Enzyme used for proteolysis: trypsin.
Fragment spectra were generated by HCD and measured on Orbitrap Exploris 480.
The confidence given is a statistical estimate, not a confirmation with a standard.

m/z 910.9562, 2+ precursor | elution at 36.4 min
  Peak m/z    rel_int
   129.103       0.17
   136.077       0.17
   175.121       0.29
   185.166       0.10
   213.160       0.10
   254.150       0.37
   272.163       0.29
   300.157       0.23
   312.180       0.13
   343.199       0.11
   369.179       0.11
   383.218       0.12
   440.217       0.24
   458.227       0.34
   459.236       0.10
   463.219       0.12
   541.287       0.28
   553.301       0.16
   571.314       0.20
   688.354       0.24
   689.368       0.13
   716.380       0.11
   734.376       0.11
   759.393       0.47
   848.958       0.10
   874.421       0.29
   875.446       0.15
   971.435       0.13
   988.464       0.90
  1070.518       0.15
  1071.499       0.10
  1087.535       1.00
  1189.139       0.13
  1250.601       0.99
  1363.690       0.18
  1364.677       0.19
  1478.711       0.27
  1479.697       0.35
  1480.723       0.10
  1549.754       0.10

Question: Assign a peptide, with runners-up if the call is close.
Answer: ASLADLYVNDAFGTAHR (prob. 99%)

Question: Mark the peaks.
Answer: immonium Y 136.077 | y1 175.121 | b3-H2O 254.150 | b3 272.163 | LAD internal 300.157 | y2 312.180 | b4 343.199 | y3 383.218 | b5-H2O 440.217 | b5 458.227 | ADLY internal 463.219 | y5 541.287 | b6-H2O 553.301 | b6 571.314 | y6 688.354 | b7 734.376 | y7 759.393 | y8 874.421 | y16^2 875.446 | y9-NH3 971.435 | y9 988.464 | y10-NH3 1070.518 | y10 1087.535 | y11 1250.601 | y12 1363.690 | y13 1478.711 | y14 1549.754

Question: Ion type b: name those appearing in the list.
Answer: b3, b4, b5, b6 and b7.

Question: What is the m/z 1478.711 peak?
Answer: You are looking at y13 at m/z 1478.711, which corresponds to the last 13 residues (DLYVNDAFGTAHR), charge 1+.

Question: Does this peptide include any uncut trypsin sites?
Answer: None were missed.

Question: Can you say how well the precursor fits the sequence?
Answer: Theoretical m/z = 910.9499, thus error = +6.9 ppm.